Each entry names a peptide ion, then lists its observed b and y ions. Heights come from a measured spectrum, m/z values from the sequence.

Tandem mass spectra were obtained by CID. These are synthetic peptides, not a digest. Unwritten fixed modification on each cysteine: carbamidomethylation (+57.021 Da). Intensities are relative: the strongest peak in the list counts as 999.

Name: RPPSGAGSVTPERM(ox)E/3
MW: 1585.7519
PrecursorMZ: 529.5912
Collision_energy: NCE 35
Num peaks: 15
339.150 270 y_5++
355.683 30 b_8++
389.674 180 y_6++
405.217 260 b_9++
439.208 10 y_7++
455.741 999 b_10++
580.240 10 y_4
623.326 10 b_7
646.839 10 b_13++
677.292 470 y_5
710.358 30 b_8
720.357 30 b_14++
778.340 190 y_6
809.426 100 b_9
910.474 80 b_10

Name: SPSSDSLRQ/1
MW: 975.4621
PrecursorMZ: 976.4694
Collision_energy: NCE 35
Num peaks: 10
416.262 30 y_3
474.183 30 b_5
503.294 999 y_4
561.215 20 b_6
618.321 50 y_5
674.299 30 b_7
705.353 80 y_6
792.385 350 y_7
830.400 549 b_8
889.437 30 y_8

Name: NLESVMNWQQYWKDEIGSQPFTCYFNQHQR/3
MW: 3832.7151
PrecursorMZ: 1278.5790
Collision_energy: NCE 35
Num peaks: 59
440.236 50 y_3
543.277 30 b_5
568.295 60 y_4
576.754 10 y_8++
627.278 60 y_9++
674.318 20 b_6
682.338 130 y_5
700.812 10 y_10++
749.338 649 y_11++
788.361 30 b_7
813.368 50 y_12++
829.406 170 y_6
856.884 40 y_13++
885.394 160 y_14++
911.914 20 b_14++
941.936 150 y_15++
974.440 60 b_8
976.436 60 b_15++
992.470 200 y_7
1006.458 70 y_16++
1032.978 40 b_16++
1061.489 20 b_17++
1063.971 60 y_17++
1102.499 30 b_9
1105.005 20 b_18++
1128.019 110 y_18++
1152.500 280 y_8
1169.034 20 b_19++
1217.560 40 b_20++
1221.058 270 y_19++
1230.557 60 b_10
1253.548 240 y_9
1302.590 180 y_20++
1341.618 30 b_22++
1366.619 150 y_21++
1393.620 70 b_11
1400.616 90 y_10
1421.634 120 b_23++
1430.648 160 y_22++
1497.669 999 y_11
1503.165 10 b_24++
1523.688 330 y_23++
1576.699 20 b_25++
1579.700 60 b_12
1580.710 490 y_24++
1625.728 70 y_12
1646.230 529 y_25++
1695.764 120 y_26++
1697.750 40 b_27++
1707.795 20 b_13
1712.760 40 y_13
1739.280 260 y_27++
1766.280 30 b_28++
1769.781 170 y_14
1803.801 140 y_28++
1822.822 120 b_14
1830.309 70 b_29++
1882.865 30 y_15
1951.864 60 b_15

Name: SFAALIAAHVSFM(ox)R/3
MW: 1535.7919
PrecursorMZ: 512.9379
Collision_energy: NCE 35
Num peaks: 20
235.108 100 b_2
306.145 40 b_3
328.165 10 y_5++
377.182 80 b_4
396.695 10 y_6++
432.213 50 y_7++
441.745 30 b_9++
467.732 160 y_8++
469.223 60 y_3
490.266 60 b_5
491.279 50 b_10++
524.274 100 y_9++
534.795 10 b_11++
556.255 10 y_4
580.816 110 y_10++
603.350 20 b_6
616.334 130 y_11++
651.853 999 y_12++
655.323 10 y_5
674.387 10 b_7

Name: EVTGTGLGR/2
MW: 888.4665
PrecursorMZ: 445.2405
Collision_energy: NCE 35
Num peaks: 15
175.119 40 y_1
201.627 30 y_4++
229.118 170 b_2
232.140 549 y_2
330.166 40 b_3
331.185 689 y_7++
345.224 110 y_3
380.719 10 y_8++
387.187 20 b_4
402.246 999 y_4
488.235 50 b_5
503.294 160 y_5
560.315 320 y_6
658.341 20 b_7
661.363 509 y_7

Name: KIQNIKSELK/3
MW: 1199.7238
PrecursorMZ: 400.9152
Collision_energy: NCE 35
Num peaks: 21
147.113 157 y_1
195.123 29 y_3++
242.186 157 b_2
260.197 913 y_2
302.687 57 y_5++
359.229 57 y_6++
363.237 29 b_6++
370.245 71 b_3
389.239 357 y_3
406.753 14 b_7++
416.250 29 y_7++
471.274 999 b_8++
476.271 285 y_4
480.280 228 y_8++
484.288 57 b_4
527.816 385 b_9++
536.822 856 y_9++
597.372 171 b_5
604.366 86 y_5
725.467 14 b_6
831.493 29 y_7

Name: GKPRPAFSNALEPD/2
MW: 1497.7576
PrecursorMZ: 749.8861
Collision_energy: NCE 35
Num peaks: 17
231.098 110 y_2
360.140 10 y_3
439.278 20 b_4
513.778 20 b_10++
570.320 80 b_11++
607.367 10 b_6
634.841 999 b_12++
657.328 90 y_12++
658.304 20 y_6
683.367 70 b_13++
841.468 20 b_8
955.511 20 b_9
1026.548 30 b_10
1060.495 10 y_10
1139.632 110 b_11
1268.675 450 b_12
1313.648 20 y_12

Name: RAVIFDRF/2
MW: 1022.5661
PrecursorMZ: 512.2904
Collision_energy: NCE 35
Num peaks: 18
166.086 246 y_1
228.146 26 b_2
322.187 947 y_2
327.214 39 b_3
349.187 13 y_5++
351.700 26 b_6++
398.721 39 y_6++
429.751 869 b_7++
434.240 143 y_7++
437.214 39 y_3
440.298 182 b_4
584.283 52 y_4
587.366 104 b_5
697.367 78 y_5
702.393 999 b_6
796.435 78 y_6
858.494 337 b_7
867.472 117 y_7

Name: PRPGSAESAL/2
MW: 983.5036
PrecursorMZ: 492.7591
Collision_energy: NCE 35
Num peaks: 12
203.139 60 y_2
254.161 340 b_2
290.171 40 y_3
348.177 110 b_7++
391.693 260 b_8++
419.214 170 y_4
427.212 999 b_9++
566.305 50 b_6
695.347 200 b_7
731.357 360 y_8
782.379 80 b_8
853.416 150 b_9

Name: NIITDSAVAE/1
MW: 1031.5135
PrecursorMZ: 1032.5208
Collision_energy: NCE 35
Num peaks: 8
341.218 10 b_3
557.293 20 b_5
644.325 30 b_6
692.310 60 y_7
715.362 210 b_7
805.394 40 y_8
814.430 999 b_8
885.468 659 b_9

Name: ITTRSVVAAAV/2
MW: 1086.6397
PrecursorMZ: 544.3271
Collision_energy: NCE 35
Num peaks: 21
189.123 80 y_2
215.139 30 b_2
260.160 20 y_3
329.698 30 b_6++
331.198 60 y_4
379.232 10 b_7++
386.737 20 y_8++
414.751 40 b_8++
430.266 50 y_5
437.261 30 y_9++
450.269 410 b_9++
472.288 90 b_4
485.788 999 b_10++
487.785 70 y_10++
529.334 60 y_6
658.388 50 b_6
757.457 180 b_7
828.494 100 b_8
873.515 40 y_9
899.531 300 b_9
970.568 80 b_10

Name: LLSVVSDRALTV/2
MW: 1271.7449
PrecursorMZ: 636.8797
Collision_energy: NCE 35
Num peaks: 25
219.134 190 y_2
227.175 50 b_2
314.207 40 b_3
332.218 30 y_3
381.211 50 y_7++
403.255 10 y_4
413.276 40 b_4
471.274 40 b_9++
512.344 140 b_5
523.796 50 y_10++
527.816 140 b_10++
559.356 50 y_5
578.340 999 b_11++
580.338 50 y_11++
599.376 60 b_6
674.383 110 y_6
714.403 30 b_7
761.415 340 y_7
860.484 270 y_8
870.504 90 b_8
941.541 160 b_9
959.552 50 y_9
1046.584 210 y_10
1054.625 769 b_10
1155.673 30 b_11

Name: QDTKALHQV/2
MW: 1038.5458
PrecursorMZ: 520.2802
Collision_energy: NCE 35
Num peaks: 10
246.145 55 y_2
383.204 166 y_3
398.737 166 y_7++
456.251 111 y_8++
461.741 999 b_8++
496.288 444 y_4
567.325 55 y_5
657.357 55 b_6
794.416 166 b_7
796.468 166 y_7

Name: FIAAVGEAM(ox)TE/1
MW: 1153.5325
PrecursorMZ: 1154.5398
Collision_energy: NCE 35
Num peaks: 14
396.144 40 y_3
403.234 30 b_4
467.181 60 y_4
502.302 130 b_5
559.324 50 b_6
596.223 40 y_5
653.245 490 y_6
688.366 300 b_7
752.313 410 y_7
759.404 500 b_8
823.350 490 y_8
894.387 529 y_9
906.439 729 b_9
1007.487 999 b_10